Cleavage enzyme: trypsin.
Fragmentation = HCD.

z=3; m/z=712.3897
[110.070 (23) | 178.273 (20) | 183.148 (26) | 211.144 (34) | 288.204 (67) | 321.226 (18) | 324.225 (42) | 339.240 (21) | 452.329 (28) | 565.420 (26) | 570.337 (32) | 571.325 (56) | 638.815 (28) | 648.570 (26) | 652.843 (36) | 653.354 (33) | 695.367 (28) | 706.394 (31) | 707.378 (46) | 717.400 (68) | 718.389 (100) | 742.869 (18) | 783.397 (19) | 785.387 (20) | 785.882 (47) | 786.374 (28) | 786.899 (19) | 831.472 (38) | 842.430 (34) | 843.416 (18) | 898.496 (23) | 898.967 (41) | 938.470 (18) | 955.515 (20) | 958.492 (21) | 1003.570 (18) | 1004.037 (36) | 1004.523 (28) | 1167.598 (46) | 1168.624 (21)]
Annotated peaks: 288.204 -> y2 | 571.325 -> y5 | 718.389 -> y6 | 831.472 -> y7 | 785.882 -> y14 2+ | 842.430 -> y15 2+ | 898.967 -> y16 2+ | 955.515 -> y17 2+ | 1004.037 -> y18 2+ | 339.240 -> b3 | 452.329 -> b4 | 565.420 -> b5 | 652.843 -> b12 2+ | 321.226 -> b3-H2O | 706.394 -> precursor-H2O 3+ | 211.144 -> internal PI | 110.070 -> imm(H)
Putative IDs:
* KPILISAAEEDHIFPAN[Deamidated]LR 98%
Mods: deamidation on N17
Precursor mass error: +2.3 ppm
Matched intensity: 50%
Backbone bonds with an ion: 9 of 18
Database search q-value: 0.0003
Measured neutral mass: 2134.147 Da
Stretches of unproven order: S6-H12, P15-N17, L18-R19